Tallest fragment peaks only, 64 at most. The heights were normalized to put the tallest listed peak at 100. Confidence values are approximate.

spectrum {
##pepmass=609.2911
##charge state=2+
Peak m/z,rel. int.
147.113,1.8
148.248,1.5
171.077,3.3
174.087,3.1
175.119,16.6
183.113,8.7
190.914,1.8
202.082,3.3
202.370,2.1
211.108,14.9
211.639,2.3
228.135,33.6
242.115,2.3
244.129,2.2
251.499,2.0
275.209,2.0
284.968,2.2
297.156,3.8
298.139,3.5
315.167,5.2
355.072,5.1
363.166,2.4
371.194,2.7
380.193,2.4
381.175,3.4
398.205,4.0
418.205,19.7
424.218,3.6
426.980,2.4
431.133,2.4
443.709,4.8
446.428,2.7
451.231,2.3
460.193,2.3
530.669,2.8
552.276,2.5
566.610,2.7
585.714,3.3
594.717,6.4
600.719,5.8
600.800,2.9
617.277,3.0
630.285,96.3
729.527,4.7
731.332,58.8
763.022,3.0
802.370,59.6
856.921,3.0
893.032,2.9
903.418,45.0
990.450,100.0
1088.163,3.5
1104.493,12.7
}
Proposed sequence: INSTATPDQDR, probability 0.99
PTMs: none; Calculated mass: 1216.5684 Da; Error: -0.6 ppm; Explained intensity: 81%; Bonds covered: 8 of 10; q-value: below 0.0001; From protein: STE20-like serine/threonine-protein kinase (Slk, O54988); Location: 1090-1100; Protein's organism: Mus musculus; Observed mass: 1216.568 Da; Residues the ladder does not order: P7-D8, Q9-D10
Assigned peaks:
* 174.087 = int(NS-CO)
* 175.119 = y1+
* 202.082 = int(NS)
* 211.108 = b2-NH3+
* 228.135 = b2+
* 297.156 = b3-H2O+
* 298.139 = b3-NH3+
* 315.167 = b3+
* 371.194 = int(TATP)
* 398.205 = b4-H2O+
* 418.205 = y3+
* 630.285 = y5+
* 731.332 = y6+
* 802.370 = y7+
* 903.418 = y8+
* 990.450 = y9+
* 1104.493 = y10+

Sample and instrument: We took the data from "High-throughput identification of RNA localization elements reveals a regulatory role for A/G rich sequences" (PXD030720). The sample originates from Mus musculus. Experimental condition: material: RNA pull-down eluate from differentiated neuronal cell lysate; extract: desthiobiotinylated RNA affinity purification. Protease used: trypsin. The experiment used Q Exactive HF as its mass spectrometer. Processing: isotope clusters collapsed and converted to charge 1; other peaks left as measured.